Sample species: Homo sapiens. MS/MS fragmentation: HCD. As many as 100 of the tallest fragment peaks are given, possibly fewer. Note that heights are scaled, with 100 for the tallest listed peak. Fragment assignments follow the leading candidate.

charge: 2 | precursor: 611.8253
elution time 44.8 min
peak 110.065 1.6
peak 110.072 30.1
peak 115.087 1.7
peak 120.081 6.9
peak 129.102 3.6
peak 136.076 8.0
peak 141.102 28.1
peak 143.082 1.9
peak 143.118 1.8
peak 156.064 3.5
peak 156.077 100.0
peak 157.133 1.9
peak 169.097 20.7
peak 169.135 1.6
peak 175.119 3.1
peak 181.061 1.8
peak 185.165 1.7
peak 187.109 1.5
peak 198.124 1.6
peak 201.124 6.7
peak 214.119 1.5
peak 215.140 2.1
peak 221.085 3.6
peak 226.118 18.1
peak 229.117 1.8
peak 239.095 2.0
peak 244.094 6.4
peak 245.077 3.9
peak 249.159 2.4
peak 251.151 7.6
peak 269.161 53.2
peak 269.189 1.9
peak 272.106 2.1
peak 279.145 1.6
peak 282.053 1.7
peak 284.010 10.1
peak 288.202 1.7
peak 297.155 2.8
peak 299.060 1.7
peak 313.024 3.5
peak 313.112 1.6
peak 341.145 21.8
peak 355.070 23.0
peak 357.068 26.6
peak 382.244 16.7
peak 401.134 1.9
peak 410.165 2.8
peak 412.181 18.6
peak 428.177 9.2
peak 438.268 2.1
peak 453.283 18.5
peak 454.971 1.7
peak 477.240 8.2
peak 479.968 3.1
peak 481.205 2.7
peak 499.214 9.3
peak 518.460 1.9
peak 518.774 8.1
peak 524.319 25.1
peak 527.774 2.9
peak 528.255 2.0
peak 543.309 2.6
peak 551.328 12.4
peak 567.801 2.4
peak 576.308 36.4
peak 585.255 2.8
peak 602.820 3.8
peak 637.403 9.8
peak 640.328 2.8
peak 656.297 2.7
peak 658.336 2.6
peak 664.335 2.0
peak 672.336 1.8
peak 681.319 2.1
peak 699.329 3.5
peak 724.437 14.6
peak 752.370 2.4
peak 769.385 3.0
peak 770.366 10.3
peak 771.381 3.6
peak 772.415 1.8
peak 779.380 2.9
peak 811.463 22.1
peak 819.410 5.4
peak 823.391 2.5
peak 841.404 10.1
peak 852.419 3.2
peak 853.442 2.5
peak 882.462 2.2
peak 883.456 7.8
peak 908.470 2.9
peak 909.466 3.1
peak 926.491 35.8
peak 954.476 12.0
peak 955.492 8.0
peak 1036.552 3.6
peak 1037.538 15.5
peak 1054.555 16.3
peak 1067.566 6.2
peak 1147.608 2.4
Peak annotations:
y1+ +H 156.077
y2+ +L 269.161
y3+ +I 382.244
y4+ +A 453.283
y5+ +A 524.319
y6+ +L 637.403
y7+ +S 724.437
y8+ +S 811.463
y9+ +D 926.491
y10+ +Q 1054.555
y10++ 527.774
y11++ +P 576.308
b2+ +AP 169.097
b3+ +Q 297.155
b4+ +D 412.181
b5+ +S 499.214
b7+ +SL 699.329
b8+ +A 770.366
b9+ +A 841.404
b11+ +IL 1067.566
y2-H2O+ 251.151
y10-H2O++ 518.774
b3-H2O+ 279.145
b5-H2O+ 481.205
b7-H2O+ 681.319
b9-H2O+ 823.391
a2+ 141.102
precursor-H2O++ 602.820
int. AA-CO 115.087
int. AA 143.082
int. PQ-CO 198.124
int. SL 201.124
int. PQ 226.118
int. QD 244.094
int. PQD 341.145
int. PQDS 428.177
Imm-H 110.072
Peptide candidates:
- APQDSSLAAILH [99%]
Error: +0.6 ppm; Intensity explained: 69%; Protein: Transmembrane and coiled-coil domains protein 2 (TMCC2, O75069); Position in protein: 201-212; Taxon: Homo sapiens; Neutral mass: 1221.636 Da; Residues the ladder does not order: none